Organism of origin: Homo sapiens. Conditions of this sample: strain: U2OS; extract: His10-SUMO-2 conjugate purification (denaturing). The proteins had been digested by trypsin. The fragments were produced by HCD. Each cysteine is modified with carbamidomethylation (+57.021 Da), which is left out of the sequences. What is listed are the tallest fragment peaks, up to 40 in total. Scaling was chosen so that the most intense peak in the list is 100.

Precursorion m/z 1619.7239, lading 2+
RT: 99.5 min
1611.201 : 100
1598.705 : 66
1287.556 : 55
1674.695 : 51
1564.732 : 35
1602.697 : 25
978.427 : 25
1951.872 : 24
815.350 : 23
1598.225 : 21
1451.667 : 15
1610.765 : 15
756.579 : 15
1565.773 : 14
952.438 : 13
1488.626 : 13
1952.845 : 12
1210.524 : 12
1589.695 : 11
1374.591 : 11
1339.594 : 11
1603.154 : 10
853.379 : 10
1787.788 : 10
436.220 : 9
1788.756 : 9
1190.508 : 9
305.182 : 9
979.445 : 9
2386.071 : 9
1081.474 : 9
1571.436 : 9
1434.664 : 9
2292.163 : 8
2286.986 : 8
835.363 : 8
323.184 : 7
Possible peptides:
1. [+43.0058]-DIDHETVVEEQIIGENSPPDYSEYMTGK (confidence 0.99)
Theoretical neutral mass: 3237.4296 Da
From protein: Transcriptional repressor protein YY1 (YY1, P25490)
Protein positions: 231-258
Taxon: Homo sapiens
Residues the ladder does not order: D1-V7, Q11-I12, G14-E15, P19-D20, S22-Y24, T26-K28
Explained peaks: 1611.201 = prec-NH3++ | 1287.556 = y11 | 1674.695 = y15 | 1564.732 = b13 | 978.427 = y8 | 1951.872 = b17 | 815.350 = y7 | 1451.667 = b12 | 952.438 = b8 | 1488.626 = y13 | 1210.524 = b10 | 1374.591 = y12 | 853.379 = b7 | 1787.788 = y16 | 436.220 = y4 | 1190.508 = y10 | 305.182 = y3 | 2386.071 = y21 | 1081.474 = b9 | 1434.664 = b12-NH3 | 2286.986 = y20 | 835.363 = b7-H2O